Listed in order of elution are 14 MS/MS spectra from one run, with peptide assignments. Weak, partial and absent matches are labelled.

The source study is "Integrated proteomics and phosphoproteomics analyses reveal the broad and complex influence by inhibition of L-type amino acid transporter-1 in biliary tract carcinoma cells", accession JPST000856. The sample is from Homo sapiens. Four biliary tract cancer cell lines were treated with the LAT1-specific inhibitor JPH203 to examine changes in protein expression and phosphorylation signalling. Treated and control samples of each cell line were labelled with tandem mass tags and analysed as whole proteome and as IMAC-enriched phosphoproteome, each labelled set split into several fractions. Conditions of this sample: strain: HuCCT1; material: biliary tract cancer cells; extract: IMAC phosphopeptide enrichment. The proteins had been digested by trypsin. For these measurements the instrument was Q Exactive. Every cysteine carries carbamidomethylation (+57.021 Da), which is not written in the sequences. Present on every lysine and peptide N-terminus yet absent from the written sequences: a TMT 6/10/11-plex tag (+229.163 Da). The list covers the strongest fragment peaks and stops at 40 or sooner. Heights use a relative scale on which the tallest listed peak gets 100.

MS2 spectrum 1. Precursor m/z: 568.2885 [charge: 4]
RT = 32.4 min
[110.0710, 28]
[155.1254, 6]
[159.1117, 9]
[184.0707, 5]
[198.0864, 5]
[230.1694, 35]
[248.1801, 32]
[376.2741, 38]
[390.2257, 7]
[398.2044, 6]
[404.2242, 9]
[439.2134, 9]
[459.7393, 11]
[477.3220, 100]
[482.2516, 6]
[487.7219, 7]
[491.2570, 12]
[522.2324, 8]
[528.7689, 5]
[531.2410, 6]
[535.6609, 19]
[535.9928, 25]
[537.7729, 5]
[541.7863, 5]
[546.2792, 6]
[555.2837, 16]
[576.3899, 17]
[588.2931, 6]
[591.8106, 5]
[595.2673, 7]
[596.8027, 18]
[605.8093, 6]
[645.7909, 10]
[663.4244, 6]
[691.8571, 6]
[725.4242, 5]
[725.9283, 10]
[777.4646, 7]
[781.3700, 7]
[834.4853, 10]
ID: GRASS[Phospho]HSSQTQGGGSVTK
How sure: 55%
Could also be: GRAS[Phospho]SHSSQTQGGGSVTK, 35%; GRASSHS[Phospho]SQTQGGGSVTK, 5%; GRASSHSS[Phospho]QTQGGGSVTK, 5%
The doubt is over which residue is modified.
Taxon: Homo sapiens
Peak assignments for the first candidate:
y2 477.3220
y1 376.2741
tag ion 230.1694
imm(H) 110.0710
y3 576.3899
b9-H3PO4(2+) 555.2837
b8-H3PO4(2+) 491.2570
b10-H2O(2+) 645.7909
y7 834.4853
b6-H3PO4(2+) 404.2242
y6 777.4646
b9-H2O(2+) 595.2673
b7-H2O(2+) 487.7219
y4 663.4244
b8-H2O(2+) 531.2410
b10-H3PO4(2+) 605.8093

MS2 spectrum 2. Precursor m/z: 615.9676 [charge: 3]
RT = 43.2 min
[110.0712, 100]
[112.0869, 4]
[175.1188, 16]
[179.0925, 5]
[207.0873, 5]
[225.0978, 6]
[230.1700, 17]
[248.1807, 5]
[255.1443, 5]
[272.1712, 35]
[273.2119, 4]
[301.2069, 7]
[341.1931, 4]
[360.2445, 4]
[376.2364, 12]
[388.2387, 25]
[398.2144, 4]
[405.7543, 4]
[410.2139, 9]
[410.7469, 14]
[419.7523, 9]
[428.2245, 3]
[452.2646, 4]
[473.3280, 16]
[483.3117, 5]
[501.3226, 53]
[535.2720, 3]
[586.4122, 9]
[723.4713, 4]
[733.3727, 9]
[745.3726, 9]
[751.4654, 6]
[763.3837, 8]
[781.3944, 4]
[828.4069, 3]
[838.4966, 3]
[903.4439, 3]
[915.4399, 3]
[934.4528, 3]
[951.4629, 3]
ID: ASLLHSM[Oxidation]PTHSS[Phospho]PR
How sure: 95%
Calculated mass: 1844.8807 Da | Matched intensity: 82% | Backbone bonds with an ion: 7 of 13 | Taxon: Homo sapiens
Peak assignments:
imm(H) 110.0712
b3 501.3226
y2 272.1712
b2 388.2387
tag ion 230.1700
y1 175.1188
a3 473.3280
b6-H2O(2+) 410.7469
b5(2+) 376.2364
b6(2+) 419.7523
y7-H3PO4 763.3837
b1 301.2069
HS internal 225.0978
b5 751.4654
y2-NH3 255.1443
HS-H2O internal 207.0873
b3-H2O 483.3117
a2 360.2445
a1 273.2119
a5 723.4713
imm(R-NH3) 112.0869
y3-H3PO4 341.1931
b6 838.4966
y4-H3PO4 428.2245

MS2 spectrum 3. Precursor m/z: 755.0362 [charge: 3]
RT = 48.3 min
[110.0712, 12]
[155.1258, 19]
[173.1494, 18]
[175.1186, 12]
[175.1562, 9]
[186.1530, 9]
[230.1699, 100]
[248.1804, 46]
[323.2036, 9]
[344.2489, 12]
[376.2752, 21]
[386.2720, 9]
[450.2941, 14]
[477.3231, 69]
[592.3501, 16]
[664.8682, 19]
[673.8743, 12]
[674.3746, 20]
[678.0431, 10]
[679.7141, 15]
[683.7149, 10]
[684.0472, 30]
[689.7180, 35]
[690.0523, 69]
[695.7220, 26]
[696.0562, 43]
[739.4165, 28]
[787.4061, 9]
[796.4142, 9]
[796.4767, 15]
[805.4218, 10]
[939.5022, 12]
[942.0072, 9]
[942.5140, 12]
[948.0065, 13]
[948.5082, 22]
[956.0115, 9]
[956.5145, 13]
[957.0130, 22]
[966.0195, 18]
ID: RKSS[Phospho]TS[Phospho]GSDFDTK
How sure: 25%
Could also be: RKSS[Phospho]TSGS[Phospho]DFDTK, 25%; RKSS[Phospho]T[Phospho]SGSDFDTK, 15%; RKS[Phospho]STS[Phospho]GSDFDTK, 15%
The doubt is over which residue is modified.
Peak assignments for the first candidate:
tag ion 230.1699
y2 477.3231
y4 739.4165
y1 376.2752
y3 592.3501
b4-H3PO4(2+) 450.2941
b1 386.2720

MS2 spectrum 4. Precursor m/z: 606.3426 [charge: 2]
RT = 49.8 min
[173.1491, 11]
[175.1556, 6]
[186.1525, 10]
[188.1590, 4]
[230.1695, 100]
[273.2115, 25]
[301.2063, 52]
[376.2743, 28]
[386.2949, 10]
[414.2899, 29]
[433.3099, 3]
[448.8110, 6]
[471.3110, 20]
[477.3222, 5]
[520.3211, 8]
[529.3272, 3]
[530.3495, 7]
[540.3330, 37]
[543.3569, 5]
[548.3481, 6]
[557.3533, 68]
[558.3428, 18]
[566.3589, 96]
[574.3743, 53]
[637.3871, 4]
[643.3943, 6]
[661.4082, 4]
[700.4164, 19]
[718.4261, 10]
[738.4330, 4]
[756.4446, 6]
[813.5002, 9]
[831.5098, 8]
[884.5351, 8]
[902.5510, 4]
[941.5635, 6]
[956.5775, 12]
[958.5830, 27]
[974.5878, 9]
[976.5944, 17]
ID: ALGS[Phospho]PTK
How sure: 99%
Calculated mass: 1210.6728 Da | Matched intensity: 62% | Backbone bonds with an ion: 6 of 6 | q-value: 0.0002 | Taxon: Homo sapiens
Peak assignments:
tag ion 230.1695
precursor-H3PO4(2+) 557.3533
y3 574.3743
b1 301.2063
b4-H3PO4 540.3330
b2 414.2899
y1 376.2743
a1 273.2115
b3 471.3110
y5-H3PO4 700.4164
a2 386.2949
y6-H3PO4 813.5002
y4-H3PO4 643.3943
y2 477.3222
b5-H3PO4 637.3871
b6-H3PO4 738.4330

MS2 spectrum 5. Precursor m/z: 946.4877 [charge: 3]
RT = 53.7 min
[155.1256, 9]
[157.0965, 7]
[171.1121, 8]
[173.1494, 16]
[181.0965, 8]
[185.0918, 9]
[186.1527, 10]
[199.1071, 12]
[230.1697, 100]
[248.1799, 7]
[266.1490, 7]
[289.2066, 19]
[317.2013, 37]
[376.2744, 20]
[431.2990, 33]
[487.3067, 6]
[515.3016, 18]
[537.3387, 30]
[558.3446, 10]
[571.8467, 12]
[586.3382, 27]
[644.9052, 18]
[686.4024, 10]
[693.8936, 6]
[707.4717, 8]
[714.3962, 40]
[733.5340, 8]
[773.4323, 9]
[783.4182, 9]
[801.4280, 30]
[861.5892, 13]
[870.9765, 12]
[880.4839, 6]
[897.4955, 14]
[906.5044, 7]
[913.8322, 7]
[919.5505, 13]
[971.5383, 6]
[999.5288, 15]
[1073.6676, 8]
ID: SPTAQSPTPSVEADS[Phospho]PDQKK
How sure: 98%
Calculated mass: 2836.4464 Da | Matched intensity: 82% | Backbone bonds with an ion: 10 of 19 | Taxon: Homo sapiens
Peak assignments:
tag ion 230.1697
b5 714.3962
b1 317.2013
y3(2+) 431.2990
b6 801.4280
y5(2+) 537.3387
b4 586.3382
y1 376.2744
a1 289.2066
b3 515.3016
b8 999.5288
y3 861.5892
y6-H3PO4(2+) 571.8467
y12-H3PO4(2+) 870.9765
PT internal 199.1071
a4 558.3446
a5 686.4024
b6-H2O 783.4182
SP internal 185.0918
a6 773.4323
y5 1073.6676
PT-H2O internal 181.0965
y2 733.5340
PT-CO internal 171.1121
SP-CO internal 157.0965
precursor-H3PO4(3+) 913.8322
a8 971.5383
a3 487.3067

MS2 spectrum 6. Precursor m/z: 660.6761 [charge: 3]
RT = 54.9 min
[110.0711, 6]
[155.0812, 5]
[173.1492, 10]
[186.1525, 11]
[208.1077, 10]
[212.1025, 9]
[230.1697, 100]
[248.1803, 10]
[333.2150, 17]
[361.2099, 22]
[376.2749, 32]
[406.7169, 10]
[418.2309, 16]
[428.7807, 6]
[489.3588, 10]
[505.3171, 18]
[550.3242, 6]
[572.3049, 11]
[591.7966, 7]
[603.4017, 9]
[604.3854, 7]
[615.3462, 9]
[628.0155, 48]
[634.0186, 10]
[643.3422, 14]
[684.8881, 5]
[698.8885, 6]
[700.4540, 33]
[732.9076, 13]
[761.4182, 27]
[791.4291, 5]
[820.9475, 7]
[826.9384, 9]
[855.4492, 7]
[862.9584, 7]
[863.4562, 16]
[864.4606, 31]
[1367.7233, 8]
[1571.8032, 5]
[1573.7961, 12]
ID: MGPGAAS[Phospho]GGERPNLK
How sure: 99%
Calculated mass: 1979.0065 Da | Matched intensity: 65% | Backbone bonds with an ion: 10 of 14 | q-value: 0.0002
Peak assignments:
tag ion 230.1697
precursor-H3PO4(3+) 628.0155
y4 700.4540
y1 376.2749
y14-H3PO4(2+) 761.4182
b1 361.2099
a1 333.2150
b2 418.2309
b5 643.3422
y13-H3PO4(2+) 732.9076
b4 572.3049
y2 489.3588
PN internal 212.1025
y3 603.4017
a5 615.3462
b11-H3PO4(2+) 591.7966
y8(2+) 550.3242
y5(2+) 428.7807
GP internal 155.0812

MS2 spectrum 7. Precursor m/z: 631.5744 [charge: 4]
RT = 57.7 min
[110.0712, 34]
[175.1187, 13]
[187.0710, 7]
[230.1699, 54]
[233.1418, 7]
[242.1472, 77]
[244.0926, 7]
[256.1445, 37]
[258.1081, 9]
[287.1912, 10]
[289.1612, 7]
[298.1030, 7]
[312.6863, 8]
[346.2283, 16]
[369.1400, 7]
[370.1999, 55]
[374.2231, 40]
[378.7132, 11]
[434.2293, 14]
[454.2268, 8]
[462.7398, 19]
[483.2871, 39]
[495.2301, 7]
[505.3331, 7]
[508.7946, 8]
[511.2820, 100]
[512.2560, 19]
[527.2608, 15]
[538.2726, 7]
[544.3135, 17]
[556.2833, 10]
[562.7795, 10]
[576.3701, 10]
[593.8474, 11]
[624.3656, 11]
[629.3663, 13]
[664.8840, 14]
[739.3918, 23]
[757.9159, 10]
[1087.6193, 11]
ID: GSHLDQGEAAVAFKPTS[Phospho]NR
How sure: 65%
Could also be: GSHLDQGEAAVAFKPT[Phospho]SNR, 30%
The doubt is over which residue is modified.
Taxon: Homo sapiens
Peak assignments for the first candidate:
b3 511.2820
AAV internal 242.1472
b5(2+) 370.1999
tag ion 230.1699
b2 374.2231
a3 483.2871
b3(2+) 256.1445
imm(H) 110.0712
b5 739.3918
b7(2+) 462.7398
a2 346.2283
b8(2+) 527.2608
b6(2+) 434.2293
y1 175.1187
b4 624.3656
AFK internal 576.3701
y5-H3PO4 556.2833
b1 287.1912
b9(2+) 562.7795
GEA internal 258.1081
b7-NH3(2+) 454.2268
b4(2+) 312.6863
y2 289.1612
DQ internal 244.0926
y17(4+) 538.2726
GE internal 187.0710
FK internal 505.3331

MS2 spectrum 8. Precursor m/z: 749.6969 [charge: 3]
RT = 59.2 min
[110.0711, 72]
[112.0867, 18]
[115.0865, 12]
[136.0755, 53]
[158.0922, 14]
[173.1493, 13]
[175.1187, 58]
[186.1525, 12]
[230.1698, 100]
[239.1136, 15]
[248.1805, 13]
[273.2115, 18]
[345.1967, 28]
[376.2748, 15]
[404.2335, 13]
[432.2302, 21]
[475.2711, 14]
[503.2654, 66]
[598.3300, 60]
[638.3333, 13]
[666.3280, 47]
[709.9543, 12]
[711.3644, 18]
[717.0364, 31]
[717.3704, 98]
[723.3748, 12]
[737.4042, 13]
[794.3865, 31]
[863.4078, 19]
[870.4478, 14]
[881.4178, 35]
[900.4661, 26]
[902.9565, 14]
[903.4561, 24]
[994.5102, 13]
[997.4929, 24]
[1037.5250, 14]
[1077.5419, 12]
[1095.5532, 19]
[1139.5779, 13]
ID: DSAYQSITHYRPVS[Phospho]ASR
How sure: 75%
Could also be: DSAYQSITHYRPVSAS[Phospho]R, 20%
The doubt is over which residue is modified.
Taxon: Homo sapiens
Peak assignments for the first candidate:
tag ion 230.1698
imm(H) 110.0711
b3 503.2654
y6-H3PO4 598.3300
y1 175.1187
imm(Y) 136.0755
b4 666.3280
b6 881.4178
precursor-H3PO4(3+) 717.0364
b5 794.3865
b1 345.1967
y16-H3PO4(2+) M+1 903.4561
b2 432.2302
b6-H2O 863.4078
b8 1095.5532
imm(R-NH3) 112.0867
TH internal 239.1136
y16-H3PO4(2+) 902.9565
y1-NH3 158.0922
a3 475.2711
a4 638.3333
b7 994.5102
a2 404.2335
b8-H2O 1077.5419

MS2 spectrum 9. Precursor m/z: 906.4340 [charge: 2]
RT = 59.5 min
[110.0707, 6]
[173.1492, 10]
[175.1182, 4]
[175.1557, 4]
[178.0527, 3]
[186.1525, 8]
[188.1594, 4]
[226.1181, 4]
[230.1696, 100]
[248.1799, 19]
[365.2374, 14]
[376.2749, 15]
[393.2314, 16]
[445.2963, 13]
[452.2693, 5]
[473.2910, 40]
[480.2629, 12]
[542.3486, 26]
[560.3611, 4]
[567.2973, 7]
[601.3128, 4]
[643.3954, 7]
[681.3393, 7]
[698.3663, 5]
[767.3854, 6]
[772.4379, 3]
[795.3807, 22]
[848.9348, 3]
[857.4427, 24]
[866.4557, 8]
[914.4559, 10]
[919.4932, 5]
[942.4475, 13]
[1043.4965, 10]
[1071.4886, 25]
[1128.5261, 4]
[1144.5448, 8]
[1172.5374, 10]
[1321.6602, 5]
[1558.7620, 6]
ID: YSSGGNFETPS[Phospho]K
How sure: 98%
Calculated mass: 1810.8544 Da | Matched intensity: 72% | Backbone bonds with an ion: 9 of 11 | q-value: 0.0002 | Taxon: Homo sapiens
Peak assignments:
tag ion 230.1696
y3-H3PO4 542.3486
b8 1071.4886
precursor-H3PO4(2+) 857.4427
b6 795.3807
b1 393.2314
y1 376.2749
a1 365.2374
b7 942.4475
y2-H3PO4 445.2963
b2 480.2629
b9 1172.5374
a8 1043.4965
a7 914.4559
a9 1144.5448
b5 681.3393
y4-H3PO4 643.3954
b3 567.2973
a6 767.3854
a2 452.2693
y11-H3PO4 1321.6602
y5-H3PO4 772.4379

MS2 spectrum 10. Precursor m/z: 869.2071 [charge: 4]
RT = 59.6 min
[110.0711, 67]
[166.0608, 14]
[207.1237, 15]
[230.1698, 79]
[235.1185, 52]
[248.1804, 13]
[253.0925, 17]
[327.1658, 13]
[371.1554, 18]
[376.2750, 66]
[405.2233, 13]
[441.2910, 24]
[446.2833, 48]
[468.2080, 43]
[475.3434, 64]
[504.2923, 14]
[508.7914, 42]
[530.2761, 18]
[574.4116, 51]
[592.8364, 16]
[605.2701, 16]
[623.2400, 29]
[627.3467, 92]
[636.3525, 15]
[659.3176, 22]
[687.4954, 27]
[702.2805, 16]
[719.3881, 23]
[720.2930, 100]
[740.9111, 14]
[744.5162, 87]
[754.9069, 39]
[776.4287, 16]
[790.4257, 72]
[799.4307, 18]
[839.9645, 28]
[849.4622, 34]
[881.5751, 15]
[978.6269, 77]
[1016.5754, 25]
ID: GNEEKPAS[Phospho]PSAAVPPGTDHDPHGLVVK
How sure: 70%
Could also be: GNEEKPASPS[Phospho]AAVPPGTDHDPHGLVVK, 25%
The doubt is over which residue is modified.
Taxon: Homo sapiens
Peak assignments for the first candidate:
b8-H3PO4(2+) 627.3467
y5 744.5162
tag ion 230.1698
y7 978.6269
b12-H3PO4(2+) 790.4257
imm(H) 110.0711
y1 376.2750
y2 475.3434
PH internal 235.1185
y3 574.4116
PPGTD internal 468.2080
b5(2+) 508.7914
b11-H3PO4(2+) 754.9069
y14(2+) 849.4622
PGTDHD internal 623.2400
b13-H3PO4(2+) 839.9645
y4 687.4954
b5 1016.5754
y6(2+) 441.2910
b10-H3PO4(2+) 719.3881
b4 659.3176
PGTD internal 371.1554
b3 530.2761
DH internal 253.0925
b7(2+) 592.8364
PPGTDH internal 605.2701
y6 881.5751
PH-CO internal 207.1237
PHGLV internal 504.2923
PHGL internal 405.2233
PSAA internal 327.1658

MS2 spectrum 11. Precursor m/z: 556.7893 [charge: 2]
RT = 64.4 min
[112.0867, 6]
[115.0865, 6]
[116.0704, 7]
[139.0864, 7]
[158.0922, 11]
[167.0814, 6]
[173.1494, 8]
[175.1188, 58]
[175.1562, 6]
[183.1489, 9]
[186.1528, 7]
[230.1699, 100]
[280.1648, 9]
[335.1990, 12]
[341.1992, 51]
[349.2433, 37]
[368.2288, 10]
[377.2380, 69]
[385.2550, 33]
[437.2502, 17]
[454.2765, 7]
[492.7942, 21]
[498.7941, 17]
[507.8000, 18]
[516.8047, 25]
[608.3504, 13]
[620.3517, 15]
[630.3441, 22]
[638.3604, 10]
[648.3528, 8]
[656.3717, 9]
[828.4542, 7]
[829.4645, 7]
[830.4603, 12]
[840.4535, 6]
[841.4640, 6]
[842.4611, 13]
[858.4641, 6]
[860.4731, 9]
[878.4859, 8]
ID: FPSS[Phospho]PLR
How sure: 95%
Calculated mass: 1111.5630 Da | Matched intensity: 54% | Backbone bonds with an ion: 3 of 6 | Taxon: Homo sapiens
Peak assignments:
tag ion 230.1699
b1 377.2380
y1 175.1188
a1 349.2433
y3 385.2550
b4-H3PO4 630.3441
precursor-H3PO4(2+) 507.8000
y1-NH3 158.0922
y6-H3PO4 638.3604
y3-NH3 368.2288
y4-H3PO4 454.2765
imm(R-NH3) 112.0867

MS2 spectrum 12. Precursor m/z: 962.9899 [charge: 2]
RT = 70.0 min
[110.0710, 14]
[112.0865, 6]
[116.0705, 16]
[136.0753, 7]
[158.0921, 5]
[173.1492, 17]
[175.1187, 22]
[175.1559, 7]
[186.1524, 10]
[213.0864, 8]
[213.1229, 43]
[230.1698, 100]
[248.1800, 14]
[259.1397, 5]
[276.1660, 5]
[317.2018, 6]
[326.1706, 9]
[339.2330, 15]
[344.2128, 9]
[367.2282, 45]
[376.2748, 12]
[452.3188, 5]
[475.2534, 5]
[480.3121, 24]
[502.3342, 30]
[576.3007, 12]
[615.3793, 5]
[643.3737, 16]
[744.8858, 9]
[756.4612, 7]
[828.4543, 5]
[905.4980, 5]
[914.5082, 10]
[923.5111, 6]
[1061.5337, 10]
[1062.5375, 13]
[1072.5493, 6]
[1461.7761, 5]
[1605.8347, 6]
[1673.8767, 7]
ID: HLYISS[Phospho]SNPDLITR
How sure: 35%
Could also be: HLYIS[Phospho]SSNPDLITR, 30%; HLYISSS[Phospho]NPDLITR, 30%
The doubt is over which residue is modified.
Taxon: Homo sapiens
Peak assignments for the first candidate:
tag ion 230.1698
b1 367.2282
y4 502.3342
b2 480.3121
y1 175.1187
b3 643.3737
a1 339.2330
imm(H) 110.0710
PDL internal 326.1706
imm(Y) 136.0753
b4 756.4612
imm(R-NH3) 112.0865
a2 452.3188
a3 615.3793
y1-NH3 158.0921
y7 828.4543
y2-NH3 259.1397
y2 276.1660

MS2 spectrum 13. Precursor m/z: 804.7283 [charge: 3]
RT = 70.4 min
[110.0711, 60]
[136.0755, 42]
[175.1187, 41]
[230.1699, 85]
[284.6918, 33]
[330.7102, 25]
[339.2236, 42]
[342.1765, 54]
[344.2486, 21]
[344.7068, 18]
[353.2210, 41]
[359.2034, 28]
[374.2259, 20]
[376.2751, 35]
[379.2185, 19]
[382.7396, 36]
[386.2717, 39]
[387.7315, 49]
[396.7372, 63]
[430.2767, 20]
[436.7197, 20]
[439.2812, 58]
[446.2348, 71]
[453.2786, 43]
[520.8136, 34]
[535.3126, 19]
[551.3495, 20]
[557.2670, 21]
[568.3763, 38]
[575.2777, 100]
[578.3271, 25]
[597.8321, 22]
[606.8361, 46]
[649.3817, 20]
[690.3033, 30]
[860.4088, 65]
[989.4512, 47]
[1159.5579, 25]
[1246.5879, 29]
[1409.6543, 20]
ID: RIS[Phospho]HSLYSGIEGLDESPSR
How sure: 98%
Calculated mass: 2411.1685 Da | Matched intensity: 70% | Backbone bonds with an ion: 11 of 18 | Taxon: Homo sapiens
Peak assignments:
y5 575.2777
tag ion 230.1699
y4 446.2348
y8 860.4088
b5-H3PO4(2+) 396.7372
imm(H) 110.0711
y3-NH3 342.1765
y9 989.4512
b9-H3PO4(2+) 606.8361
b6-H3PO4(2+) 453.2786
imm(Y) 136.0755
y1 175.1187
b4-H3PO4(2+) 353.2210
b1 386.2717
b3-H3PO4 568.3763
b3-H3PO4(2+) 284.6918
y6 690.3033
y12 1246.5879
y3 359.2034
y11 1159.5579
b8-H3PO4(2+) 578.3271
y5-H2O 557.2670
y13 1409.6543
b5-H2O(2+) 436.7197

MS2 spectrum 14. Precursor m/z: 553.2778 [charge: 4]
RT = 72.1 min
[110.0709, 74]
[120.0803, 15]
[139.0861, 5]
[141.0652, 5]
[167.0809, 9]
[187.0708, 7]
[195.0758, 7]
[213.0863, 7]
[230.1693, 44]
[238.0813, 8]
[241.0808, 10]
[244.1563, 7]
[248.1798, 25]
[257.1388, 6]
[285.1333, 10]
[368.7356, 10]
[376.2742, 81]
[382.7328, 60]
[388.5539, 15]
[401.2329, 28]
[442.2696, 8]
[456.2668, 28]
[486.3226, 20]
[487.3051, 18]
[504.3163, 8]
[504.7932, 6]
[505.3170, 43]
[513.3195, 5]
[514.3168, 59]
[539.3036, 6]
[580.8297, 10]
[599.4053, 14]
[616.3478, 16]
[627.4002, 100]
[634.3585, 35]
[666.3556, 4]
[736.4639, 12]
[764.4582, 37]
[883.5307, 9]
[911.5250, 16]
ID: GNLLHFPS[Phospho]SQGEEEK
How sure: 75%
Could also be: GNLLHFPSS[Phospho]QGEEEK, 25%
The doubt is over which residue is modified.
Taxon: Homo sapiens
Peak assignments for the first candidate:
b4 627.4002
y1 376.2742
imm(H) 110.0709
b5(2+) 382.7328
b3 514.3168
tag ion 230.1693
y2 505.3170
b5 764.4582
y3 634.3585
b2 401.2329
b6(2+) 456.2668
a3 486.3226
y2-H2O 487.3051
b6 911.5250
y3-H2O 616.3478
imm(F) 120.0803
a4 599.4053
a5 736.4639
HF internal 285.1333
a6 883.5307
GE internal 187.0708
y2-H2O(2+) 244.1563
b7(2+) 504.7932
b8-H3PO4(2+) 539.3036
HF-CO internal 257.1388